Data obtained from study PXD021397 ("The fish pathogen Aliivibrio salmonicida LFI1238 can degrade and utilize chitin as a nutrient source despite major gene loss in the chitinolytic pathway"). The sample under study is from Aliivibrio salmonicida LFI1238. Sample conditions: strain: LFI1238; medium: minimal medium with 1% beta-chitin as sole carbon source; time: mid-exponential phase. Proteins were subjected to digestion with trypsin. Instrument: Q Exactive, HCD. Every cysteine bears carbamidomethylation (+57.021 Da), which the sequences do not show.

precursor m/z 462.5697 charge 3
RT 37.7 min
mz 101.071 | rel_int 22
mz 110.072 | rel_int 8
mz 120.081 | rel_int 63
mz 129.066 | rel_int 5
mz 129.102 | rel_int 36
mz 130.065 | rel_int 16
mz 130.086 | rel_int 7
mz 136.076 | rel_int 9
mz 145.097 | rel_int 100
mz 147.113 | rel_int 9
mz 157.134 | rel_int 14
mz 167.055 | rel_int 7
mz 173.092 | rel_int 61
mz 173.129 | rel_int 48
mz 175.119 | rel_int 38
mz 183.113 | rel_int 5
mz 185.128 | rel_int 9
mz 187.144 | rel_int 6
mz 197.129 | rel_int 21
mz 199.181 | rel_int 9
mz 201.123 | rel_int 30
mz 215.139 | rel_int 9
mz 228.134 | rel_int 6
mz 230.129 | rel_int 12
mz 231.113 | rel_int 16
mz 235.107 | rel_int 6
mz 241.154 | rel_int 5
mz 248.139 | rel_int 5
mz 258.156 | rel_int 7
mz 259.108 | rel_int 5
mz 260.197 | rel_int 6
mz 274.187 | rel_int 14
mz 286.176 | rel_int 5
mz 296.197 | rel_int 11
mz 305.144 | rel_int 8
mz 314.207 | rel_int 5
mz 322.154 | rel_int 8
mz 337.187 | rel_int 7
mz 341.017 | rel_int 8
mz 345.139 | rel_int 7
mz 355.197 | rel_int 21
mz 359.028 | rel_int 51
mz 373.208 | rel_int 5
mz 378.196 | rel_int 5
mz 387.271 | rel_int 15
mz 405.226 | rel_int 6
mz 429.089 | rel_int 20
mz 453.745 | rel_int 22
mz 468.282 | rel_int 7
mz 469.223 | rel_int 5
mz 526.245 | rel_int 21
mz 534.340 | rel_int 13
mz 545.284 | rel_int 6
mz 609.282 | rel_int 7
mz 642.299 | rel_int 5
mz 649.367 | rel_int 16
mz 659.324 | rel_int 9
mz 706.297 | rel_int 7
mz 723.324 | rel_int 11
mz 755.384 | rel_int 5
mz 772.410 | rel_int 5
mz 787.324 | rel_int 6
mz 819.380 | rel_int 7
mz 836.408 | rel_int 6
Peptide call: TALSILNM(ox)GFM(ox)R
How sure: very strong, 99%
Modifications: oxidation on M8 and oxidation on M11; Formula: C59H100N16O18S2; Theoretical neutral mass: 1384.6843 Da; Explained intensity: 41%; Bonds covered: 8 of 11; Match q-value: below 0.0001; Protein match: Bisucaberin biosynthesis protein C (bibC, B6EP94); Protein positions: 505-516; Species: Aliivibrio salmonicida; Precursor neutral mass: 1384.687 Da
Peak identities: {"120.081": "F immonium", "145.097": "a2", "173.092": "b2", "175.119": "y1", "258.156": "y2-CH4SO", "286.176": "b3", "296.197": "LSI-H2O internal", "314.207": "LSI internal", "322.154": "y2", "355.197": "b4-H2O", "373.208": "b4", "405.226": "y3-CH4SO", "468.282": "b5-H2O", "469.223": "y3", "526.245": "y4", "609.282": "y5-CH4SO", "723.324": "y6-CH4SO", "787.324": "y6", "836.408": "y7-CH4SO"}